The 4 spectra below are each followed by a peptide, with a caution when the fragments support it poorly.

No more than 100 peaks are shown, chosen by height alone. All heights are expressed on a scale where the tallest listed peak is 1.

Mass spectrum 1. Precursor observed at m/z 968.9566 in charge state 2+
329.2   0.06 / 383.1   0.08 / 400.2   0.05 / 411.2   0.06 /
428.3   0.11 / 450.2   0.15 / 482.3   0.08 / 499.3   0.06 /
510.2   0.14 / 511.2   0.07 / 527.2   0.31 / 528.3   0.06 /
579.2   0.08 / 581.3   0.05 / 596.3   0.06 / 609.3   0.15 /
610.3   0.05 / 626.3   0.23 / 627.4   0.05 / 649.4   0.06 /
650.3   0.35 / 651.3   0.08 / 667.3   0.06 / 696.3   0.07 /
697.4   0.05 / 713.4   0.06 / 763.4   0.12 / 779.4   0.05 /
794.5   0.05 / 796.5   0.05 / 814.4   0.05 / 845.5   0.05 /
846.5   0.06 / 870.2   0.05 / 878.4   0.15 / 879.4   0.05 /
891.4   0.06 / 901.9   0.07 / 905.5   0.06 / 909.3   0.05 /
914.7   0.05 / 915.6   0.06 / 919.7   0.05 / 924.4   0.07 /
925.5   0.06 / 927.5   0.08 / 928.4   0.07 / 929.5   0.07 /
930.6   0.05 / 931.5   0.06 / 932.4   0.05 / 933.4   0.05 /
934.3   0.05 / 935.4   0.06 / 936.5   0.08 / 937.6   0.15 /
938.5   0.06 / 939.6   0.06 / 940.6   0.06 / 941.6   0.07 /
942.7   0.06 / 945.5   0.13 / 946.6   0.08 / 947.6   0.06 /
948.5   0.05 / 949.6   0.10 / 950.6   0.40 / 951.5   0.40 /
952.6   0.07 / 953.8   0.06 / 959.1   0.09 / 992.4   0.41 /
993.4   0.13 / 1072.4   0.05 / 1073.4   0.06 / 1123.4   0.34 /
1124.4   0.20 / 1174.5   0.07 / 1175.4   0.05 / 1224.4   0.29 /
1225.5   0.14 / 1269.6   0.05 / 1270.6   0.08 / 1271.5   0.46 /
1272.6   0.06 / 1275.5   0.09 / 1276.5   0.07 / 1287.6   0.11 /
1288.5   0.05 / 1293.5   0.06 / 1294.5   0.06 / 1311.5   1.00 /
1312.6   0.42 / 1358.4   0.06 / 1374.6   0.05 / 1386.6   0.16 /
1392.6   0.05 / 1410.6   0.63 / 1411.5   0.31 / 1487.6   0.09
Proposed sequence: VVDNVVSTMNDIAESSEK (99%)
Mass error: -5.6 ppm
Observed mass: 1935.899 Da
Labelled peaks: y4 (450.2) | y5 (579.2) | y6 (650.3) | y7 (763.4) | y8 (878.4) | y9 (992.4) | y10 (1123.4) | y11 (1224.4) | y12 (1311.5) | y13 (1410.6) | b4 (428.3) | b5 (527.2) | b6 (626.3) | b7 (713.4) | b8 (814.4) | b9 (945.5) | b11 (1174.5) | b12 (1287.6) | b14 (1487.6) | y12-H2O (1293.5) | y12-NH3 (1294.5) | y13-H2O (1392.6) | b4-NH3 (411.2) | b5-NH3 (510.2) | b6-NH3 (609.3) | b7-NH3 (696.3) | b9-H2O (927.5) | b12-H2O (1269.6) | b12-NH3 (1270.6) | a4 (400.2) | a5 (499.3) | b5 M+1 (528.3) | b6-NH3 M+1 (610.3) | b6 M+1 (627.4) | y6 M+1 (651.3) | y8 M+1 (879.4) | b9 M+1 (946.6) | y9 M+1 (993.4) | y10 M+1 (1124.4) | b11 M+1 (1175.4) | y11 M+1 (1225.5) | b12 M+1 (1288.5) | y12 M+1 (1312.6) | y13 M+1 (1411.5)

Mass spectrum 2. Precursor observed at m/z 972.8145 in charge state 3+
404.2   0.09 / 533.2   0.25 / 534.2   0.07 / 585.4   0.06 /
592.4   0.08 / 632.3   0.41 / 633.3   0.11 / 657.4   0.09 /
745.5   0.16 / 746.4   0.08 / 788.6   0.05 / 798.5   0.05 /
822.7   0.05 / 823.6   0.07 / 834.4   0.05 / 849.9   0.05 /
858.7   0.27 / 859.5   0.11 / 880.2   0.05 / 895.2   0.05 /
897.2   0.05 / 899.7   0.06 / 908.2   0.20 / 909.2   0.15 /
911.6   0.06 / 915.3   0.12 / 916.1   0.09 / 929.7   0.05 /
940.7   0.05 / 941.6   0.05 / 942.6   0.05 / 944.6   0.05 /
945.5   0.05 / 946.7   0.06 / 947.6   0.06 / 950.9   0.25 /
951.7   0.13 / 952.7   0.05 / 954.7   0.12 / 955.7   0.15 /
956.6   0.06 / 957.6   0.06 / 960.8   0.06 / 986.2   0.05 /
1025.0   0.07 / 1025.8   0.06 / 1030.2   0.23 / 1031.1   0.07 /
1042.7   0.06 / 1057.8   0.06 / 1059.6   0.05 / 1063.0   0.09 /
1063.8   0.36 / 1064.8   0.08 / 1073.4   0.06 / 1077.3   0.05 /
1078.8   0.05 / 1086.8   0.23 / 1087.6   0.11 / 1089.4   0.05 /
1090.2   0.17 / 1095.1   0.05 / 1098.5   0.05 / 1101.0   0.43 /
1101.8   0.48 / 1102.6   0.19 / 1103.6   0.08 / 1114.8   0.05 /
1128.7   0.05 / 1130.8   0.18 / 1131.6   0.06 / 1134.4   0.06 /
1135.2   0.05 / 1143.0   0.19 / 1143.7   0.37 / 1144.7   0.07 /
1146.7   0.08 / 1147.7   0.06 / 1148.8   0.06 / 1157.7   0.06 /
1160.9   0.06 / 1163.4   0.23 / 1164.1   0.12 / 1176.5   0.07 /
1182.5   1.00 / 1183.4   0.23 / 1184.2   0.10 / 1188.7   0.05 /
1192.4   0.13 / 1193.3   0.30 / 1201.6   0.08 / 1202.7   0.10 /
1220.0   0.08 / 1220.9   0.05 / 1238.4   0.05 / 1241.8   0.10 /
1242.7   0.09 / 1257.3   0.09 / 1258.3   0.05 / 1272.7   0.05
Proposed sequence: TALENQPNLM(ox)IFQQAVEDLIVENDR (65%) or TALENQPNLM(ox)LFQQAVEDLIVENDR (35%)
These differ only by I and L, which have the same mass.
Observed mass: 2915.422 Da
Labelled peaks under the best match: y3 (404.2) | y4 (533.2) | y5 (632.3) | y6 (745.5) | y9 (1102.6) | y10 (1201.6) | y11 (1272.7) | y15++ (895.2) | y19++ (1130.8) | b6 (657.4) | b10 (1128.7) | b11 (1241.8) | b16++ (908.2) | b18++ (1030.2) | b19++ (1086.8) | b22++ (1257.3) | b15++ or y7 (858.7) | y4 M+1 (534.2) | y5 M+1 (633.3) | y6 M+1 (746.4) | y9 M+1 (1103.6) | b11 M+1 (1242.7)

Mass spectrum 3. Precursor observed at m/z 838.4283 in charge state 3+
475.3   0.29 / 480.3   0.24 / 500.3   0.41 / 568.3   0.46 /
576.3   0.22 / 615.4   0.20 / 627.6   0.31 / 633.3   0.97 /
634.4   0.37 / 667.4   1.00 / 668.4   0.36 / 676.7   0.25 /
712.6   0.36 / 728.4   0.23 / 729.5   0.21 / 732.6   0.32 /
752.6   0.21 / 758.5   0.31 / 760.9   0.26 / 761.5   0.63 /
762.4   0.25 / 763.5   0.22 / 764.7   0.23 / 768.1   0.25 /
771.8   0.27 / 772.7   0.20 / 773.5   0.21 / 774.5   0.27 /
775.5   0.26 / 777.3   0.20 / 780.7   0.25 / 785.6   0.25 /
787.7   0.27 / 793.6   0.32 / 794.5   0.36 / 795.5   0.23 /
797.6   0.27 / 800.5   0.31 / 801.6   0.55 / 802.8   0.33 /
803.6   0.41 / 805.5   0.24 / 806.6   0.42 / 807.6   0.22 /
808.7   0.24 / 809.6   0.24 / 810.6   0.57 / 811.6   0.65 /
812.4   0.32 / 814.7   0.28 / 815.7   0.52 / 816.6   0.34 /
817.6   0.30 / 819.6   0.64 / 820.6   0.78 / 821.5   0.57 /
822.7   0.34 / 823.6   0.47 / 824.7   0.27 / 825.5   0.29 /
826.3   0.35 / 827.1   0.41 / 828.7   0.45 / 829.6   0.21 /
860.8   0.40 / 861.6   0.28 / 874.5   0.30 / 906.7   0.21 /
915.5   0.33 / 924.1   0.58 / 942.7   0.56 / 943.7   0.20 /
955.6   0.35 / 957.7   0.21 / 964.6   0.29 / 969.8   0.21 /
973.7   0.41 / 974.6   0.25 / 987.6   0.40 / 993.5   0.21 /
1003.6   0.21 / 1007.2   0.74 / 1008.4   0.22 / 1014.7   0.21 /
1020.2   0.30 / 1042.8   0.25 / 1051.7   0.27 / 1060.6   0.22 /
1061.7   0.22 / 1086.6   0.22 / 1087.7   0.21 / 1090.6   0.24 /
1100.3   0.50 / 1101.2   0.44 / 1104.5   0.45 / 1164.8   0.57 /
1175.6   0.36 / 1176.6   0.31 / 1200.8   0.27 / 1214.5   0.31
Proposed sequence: IVQAGVVPMDTAAVASELQGTWNR (99%)
Mass error: -4.5 ppm
Observed mass: 2512.263 Da
Labelled peaks: y3 (475.3) | y4 (576.3) | y5 (633.3) | y6 (761.5) | y7 (874.5) | y8 (1003.6) | y9 (1090.6) | y14++ (752.6) | y17++ (924.1) | y18++ (973.7) | y20++ (1051.7) | y23++ (1200.8) | b6 (568.3) | b7 (667.4) | b8 (764.7) | b13++ (627.6) | b15++ (712.6) | b17++ (820.6) | b20++ (969.8) | b21++ (1020.2) | b10-NH3 (993.5) | y5 M+1 (634.4) | b7 M+1 (668.4) | y6 M+1 (762.4)

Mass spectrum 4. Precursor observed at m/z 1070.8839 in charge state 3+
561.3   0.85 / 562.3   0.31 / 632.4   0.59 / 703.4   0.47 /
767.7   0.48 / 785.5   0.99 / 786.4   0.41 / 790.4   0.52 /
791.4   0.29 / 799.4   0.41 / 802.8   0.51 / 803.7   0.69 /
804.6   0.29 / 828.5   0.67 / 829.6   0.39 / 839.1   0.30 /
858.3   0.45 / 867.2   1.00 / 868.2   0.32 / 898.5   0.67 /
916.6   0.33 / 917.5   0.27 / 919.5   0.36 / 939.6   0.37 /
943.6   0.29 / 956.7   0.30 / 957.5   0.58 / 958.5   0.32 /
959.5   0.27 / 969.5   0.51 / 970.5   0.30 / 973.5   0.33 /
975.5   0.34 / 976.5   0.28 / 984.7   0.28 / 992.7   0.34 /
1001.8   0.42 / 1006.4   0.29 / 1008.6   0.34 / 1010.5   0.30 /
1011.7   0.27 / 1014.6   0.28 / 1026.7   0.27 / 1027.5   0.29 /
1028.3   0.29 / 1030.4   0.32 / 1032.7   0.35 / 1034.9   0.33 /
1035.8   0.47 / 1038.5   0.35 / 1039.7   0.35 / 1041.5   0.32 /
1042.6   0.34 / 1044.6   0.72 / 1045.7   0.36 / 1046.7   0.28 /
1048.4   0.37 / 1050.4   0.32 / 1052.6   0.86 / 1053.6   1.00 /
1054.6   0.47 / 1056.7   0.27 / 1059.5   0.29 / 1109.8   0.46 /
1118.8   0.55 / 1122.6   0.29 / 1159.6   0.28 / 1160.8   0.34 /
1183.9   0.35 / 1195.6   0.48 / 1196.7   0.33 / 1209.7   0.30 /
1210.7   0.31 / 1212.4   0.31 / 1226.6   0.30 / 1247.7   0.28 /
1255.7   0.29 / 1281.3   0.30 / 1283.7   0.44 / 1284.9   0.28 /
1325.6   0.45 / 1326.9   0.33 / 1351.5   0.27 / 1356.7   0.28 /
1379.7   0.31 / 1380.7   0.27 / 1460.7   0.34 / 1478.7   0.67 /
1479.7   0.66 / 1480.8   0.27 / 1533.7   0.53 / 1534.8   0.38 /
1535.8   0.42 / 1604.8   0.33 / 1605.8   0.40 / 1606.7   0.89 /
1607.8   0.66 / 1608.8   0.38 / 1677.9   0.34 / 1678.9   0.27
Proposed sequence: ALTTDSLSSVFSGLVGAAPAAVYIESAAGTAAGGK (90%)
Mass error: -4.9 ppm
Observed mass: 3209.630 Da
Labelled peaks: y7 (561.3) | y8 (632.4) | y9 (703.4) | y10 (790.4) | y11 (919.5) | y13 (1195.6) | y17 (1533.7) | y17++ (767.7) | y18 (1604.8) | y18++ (802.8) | y20++ (867.2) | y21++ (916.6) | y23++ (1001.8) | y25++ (1118.8) | b10 (975.5) | b11 (1122.6) | b12 (1209.7) | b14 (1379.7) | b15 (1478.7) | b16 (1535.8) | b17 (1606.7) | b18 (1677.9) | b22++ (1008.6) | b28++ (1325.6) | y12-H2O (1014.6) | b27-H2O++ (1281.3) | y7 M+1 (562.3) | y10 M+1 (791.4) | y13 M+1 (1196.7) | b14 M+1 (1380.7) | b15 M+1 (1479.7) | y17 M+1 (1534.8) | y18 M+1 (1605.8) | b17 M+1 (1607.8) | b18 M+1 (1678.9)

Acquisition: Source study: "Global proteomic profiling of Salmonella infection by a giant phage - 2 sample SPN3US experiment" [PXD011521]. Cells pelleted and boiled in SDS buffer; SDS-PAGE with six gel slices per lane; TCEP reduction, iodoacetamide alkylation, trypsin digestion; label-free HPLC-ESI-MS/MS on an LTQ Orbitrap Velos Pro. Enzyme used for proteolysis: trypsin. Which instrument? LTQ Orbitrap Velos. Fragments were measured at unit resolution, so match them within 0.5 m/z.